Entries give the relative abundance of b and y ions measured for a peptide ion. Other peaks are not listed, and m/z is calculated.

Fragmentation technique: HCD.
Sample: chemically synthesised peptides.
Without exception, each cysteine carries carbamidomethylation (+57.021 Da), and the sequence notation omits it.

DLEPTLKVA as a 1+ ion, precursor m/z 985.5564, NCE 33
189.123 55 y(2)
229.118 709 b(2)
317.218 800 y(3)
358.161 999 b(3)
430.302 238 y(4)
455.214 176 b(4)
556.261 370 b(5)
628.403 958 y(6)
669.345 483 b(6)
757.445 54 y(7)
797.440 73 b(7)
870.529 38 y(8)
896.509 759 b(8)

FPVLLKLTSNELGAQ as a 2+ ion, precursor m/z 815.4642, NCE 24
147.076 999 y(1)
218.114 376 y(2)
245.128 188 b(2)
275.135 559 y(3)
344.197 268 b(3)
388.219 332 y(4)
457.281 231 b(4)
517.262 98 y(5)
557.337 10 b(10)^2
570.365 326 b(5)
621.858 203 b(11)^2
631.305 91 y(6)
643.869 9 y(12)^2
678.400 298 b(12)^2
693.404 41 y(13)^2
706.911 372 b(13)^2
718.337 165 y(7)
741.930 117 y(14)^2
742.430 804 b(14)^2
811.544 204 b(7)
819.384 112 y(8)
912.592 235 b(8)
932.468 60 y(9)
999.624 64 b(9)
1060.563 143 y(10)
1113.667 79 b(10)
1173.647 117 y(11)
1242.709 227 b(11)
1286.731 144 y(12)
1355.793 413 b(12)
1385.800 68 y(13)
1412.815 173 b(13)
1482.853 10 y(14)
1483.852 295 b(14)

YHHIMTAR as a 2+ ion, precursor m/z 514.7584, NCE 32
175.119 55 y(1)
246.156 14 y(2)
301.130 621 b(2)
347.204 25 y(3)
364.697 287 y(6)^2
433.227 286 y(7)^2
438.188 116 b(3)
478.244 186 y(4)
551.273 13 b(4)
591.328 356 y(5)
728.387 999 y(6)
865.446 17 y(7)

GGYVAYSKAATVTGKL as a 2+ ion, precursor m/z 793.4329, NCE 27
260.197 276 y(2)
278.114 999 b(3)
317.218 387 y(3)
377.182 427 b(4)
418.266 494 y(4)
444.779 9 y(9)^2
448.219 480 b(5)
449.227 63 b(9)^2
488.295 24 y(10)^2
517.334 106 y(5)
535.269 48 b(11)^2
569.827 108 y(11)^2
584.803 10 b(12)^2
605.346 348 y(12)^2
611.282 215 b(6)
618.382 164 y(6)
635.327 30 b(13)^2
654.880 259 y(13)^2
663.838 11 b(14)^2
689.419 141 y(7)
698.314 92 b(7)
727.886 56 b(15)^2
736.411 84 y(14)^2
760.456 230 y(8)
764.922 48 y(15)^2
826.409 48 b(8)
888.551 175 y(9)
897.446 116 b(9)
968.484 150 b(10)
975.583 421 y(10)
1069.531 97 b(11)
1138.647 425 y(11)
1168.600 166 b(12)
1209.684 456 y(12)
1269.647 164 b(13)
1326.669 119 b(14)

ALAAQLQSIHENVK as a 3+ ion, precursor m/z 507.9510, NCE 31
147.113 294 y(1)
185.128 672 b(2)
246.181 57 y(2)
256.166 205 b(3)
327.203 48 b(4)
360.224 67 y(3)
370.208 33 y(6)^2
489.267 236 y(4)
534.296 302 y(9)^2
598.325 196 y(10)^2
626.326 267 y(5)
633.844 430 y(11)^2
669.362 999 y(12)^2
725.904 36 y(13)^2
739.410 102 y(6)
826.442 368 y(7)
954.500 215 y(8)
1067.584 190 y(9)

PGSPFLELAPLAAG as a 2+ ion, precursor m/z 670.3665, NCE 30
147.076 361 y(2)
155.081 25 b(2)
218.114 140 y(3)
242.114 91 b(3)
331.198 16 y(4)
339.166 13 b(4)
428.250 564 y(5)
486.235 111 b(5)
499.287 200 y(6)
599.319 220 b(6)
728.361 292 b(7)
841.445 287 b(8)
912.483 999 b(9)
1009.535 35 b(10)
1122.619 240 b(11)
1193.656 101 b(12)

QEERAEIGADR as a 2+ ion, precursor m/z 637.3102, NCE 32
175.119 781 y(1)
258.108 44 b(2)
290.146 32 y(2)
361.183 23 y(3)
418.204 191 y(4)
444.238 270 y(8)^2
508.760 999 y(9)^2
531.289 315 y(5)
543.252 73 b(4)
550.254 25 b(10)^2
573.281 22 y(10)^2
614.289 23 b(5)
660.331 117 y(6)
731.368 234 y(7)
743.332 176 b(6)
856.416 74 b(7)
913.437 28 b(8)
984.474 55 b(9)
1099.501 597 b(10)

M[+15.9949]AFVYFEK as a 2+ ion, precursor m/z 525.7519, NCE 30
147.113 798 y(1)
219.080 489 b(2)
276.155 247 y(2)
366.148 415 b(3)
423.224 402 y(3)
452.234 95 y(7)^2
586.287 853 y(4)
685.356 614 y(5)
832.424 999 y(6)
903.461 312 y(7)

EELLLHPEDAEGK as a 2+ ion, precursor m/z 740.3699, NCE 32
147.113 81 y(1)
204.134 304 y(2)
259.092 368 b(2)
333.177 61 y(3)
372.177 436 b(3)
373.172 37 y(7)^2
404.214 144 y(4)
441.701 95 y(8)^2
485.261 217 b(4)
498.243 29 y(9)^2
519.241 87 y(5)
554.785 58 y(10)^2
598.345 67 b(5)
611.327 110 y(11)^2
648.284 68 y(6)
675.849 27 y(12)^2
735.404 171 b(6)
745.336 999 y(7)
832.456 3 b(7)
882.395 368 y(8)
961.499 10 b(8)
995.479 228 y(9)
1076.526 45 b(9)
1108.563 86 y(10)
1147.563 31 b(10)
1221.647 35 y(11)
1276.606 58 b(11)
1333.627 22 b(12)
1350.690 5 y(12)

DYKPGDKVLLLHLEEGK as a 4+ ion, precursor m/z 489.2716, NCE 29
147.113 297 y(1)
204.134 198 y(2)
279.098 110 b(2)
288.155 47 y(5)^2
333.177 99 y(3)
356.685 237 y(6)^2
384.233 56 y(10)^3
402.698 37 b(7)^2
413.227 189 y(7)^2
426.931 128 y(11)^3
452.232 100 b(8)^2
460.594 125 b(12)^3
462.219 143 y(4)
469.769 356 y(8)^2
498.289 52 b(13)^3
508.774 73 b(9)^2
516.631 999 y(14)^3
526.311 806 y(9)^2
541.303 87 b(14)^3
559.330 683 y(15)^3
565.316 88 b(10)^2
575.304 464 y(5)
575.845 327 y(10)^2
584.317 89 b(15)^3
603.324 102 b(16)^3
613.684 64 y(16)^3
621.858 102 b(11)^2
639.893 65 y(11)^2
676.294 97 b(6)
690.388 76 b(12)^2
712.362 229 y(6)
725.917 56 y(13)^2
774.443 163 y(14)^2
804.389 118 b(7)
825.446 158 y(7)
938.531 55 y(8)

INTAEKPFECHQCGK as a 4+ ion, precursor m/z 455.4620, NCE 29
147.113 328 y(1)
204.134 133 y(2)
228.134 199 b(2)
315.145 51 y(5)^2
364.165 168 y(3)
388.164 67 y(9)^3
395.160 177 y(6)^2
430.862 38 y(10)^3
473.876 35 y(11)^3
492.223 185 y(4)
497.555 136 y(12)^3
531.238 610 y(13)^3
533.216 123 y(8)^2
558.245 137 b(14)^3
569.252 254 y(14)^3
581.742 999 y(9)^2
629.282 103 y(5)
645.790 385 y(10)^2
710.311 313 y(11)^2
745.829 408 y(12)^2
789.313 116 y(6)
796.353 141 y(13)^2
918.356 84 y(7)
1162.477 178 y(9)

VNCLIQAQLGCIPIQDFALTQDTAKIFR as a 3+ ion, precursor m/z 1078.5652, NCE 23
175.119 124 y(1)
282.187 58 y(4)^2
322.187 68 y(2)
374.149 265 b(3)
487.233 227 b(4)
600.317 287 b(5)
705.891 55 y(12)^2
728.376 82 b(6)
799.413 196 b(7)
827.433 77 y(14)^2
927.472 128 b(8)
932.502 540 y(16)^2
989.044 118 y(17)^2
1040.556 160 b(9)
1069.059 185 y(18)^2
1097.570 999 y(19)^2
1097.577 999 b(10)
1154.112 504 y(20)^2
1218.141 398 y(21)^2
1253.660 512 y(22)^2
1263.706 50 y(11)
1317.689 651 y(23)^2
1370.692 51 b(12)
1374.231 391 y(24)^2
1410.774 48 y(12)
1430.773 80 y(25)^2
1510.788 53 y(26)^2
1525.801 87 y(13)
1863.996 57 y(16)